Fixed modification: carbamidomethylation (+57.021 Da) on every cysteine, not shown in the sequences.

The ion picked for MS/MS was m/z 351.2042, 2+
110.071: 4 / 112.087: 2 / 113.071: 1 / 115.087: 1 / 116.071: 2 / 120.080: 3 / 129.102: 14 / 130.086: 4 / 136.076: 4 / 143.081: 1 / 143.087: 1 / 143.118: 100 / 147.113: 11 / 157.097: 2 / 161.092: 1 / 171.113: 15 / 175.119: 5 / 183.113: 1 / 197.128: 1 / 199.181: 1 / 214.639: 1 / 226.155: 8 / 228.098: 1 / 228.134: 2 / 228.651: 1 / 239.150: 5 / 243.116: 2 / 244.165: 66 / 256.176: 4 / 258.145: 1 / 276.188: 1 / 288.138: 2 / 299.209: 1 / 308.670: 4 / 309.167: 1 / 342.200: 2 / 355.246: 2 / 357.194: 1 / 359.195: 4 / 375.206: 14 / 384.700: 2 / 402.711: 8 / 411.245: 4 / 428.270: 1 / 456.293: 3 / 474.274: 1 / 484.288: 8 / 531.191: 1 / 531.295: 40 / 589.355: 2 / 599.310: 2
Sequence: GLGVMPK (0.80); alternatively GIGVMPK (0.15)
The I/L forms fit the peaks equally well.
What each peak is for the first candidate:
y1	147.113
y2	244.165
y3	375.206
y4	474.274
y5	531.295
b2	171.113
b3	228.134
y1-H2O	129.102
y1-NH3	130.086
y2-H2O	226.155
y3-H2O	357.194
a2	143.118
parent-H2O(2+)	342.200
int. GV	157.097
int. GVM	288.138

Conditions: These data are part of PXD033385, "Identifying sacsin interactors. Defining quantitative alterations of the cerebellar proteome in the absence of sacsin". Species listed for the study: Homo sapiens and Mus musculus. Experimental condition: strain: C57BL/6; material: cerebellum; genotype: wild type; extract: whole tissue lysate (8 M urea); method: Orbitrap Exploris 480. The sample was digested using trypsin. MS2 fragmentation method: HCD.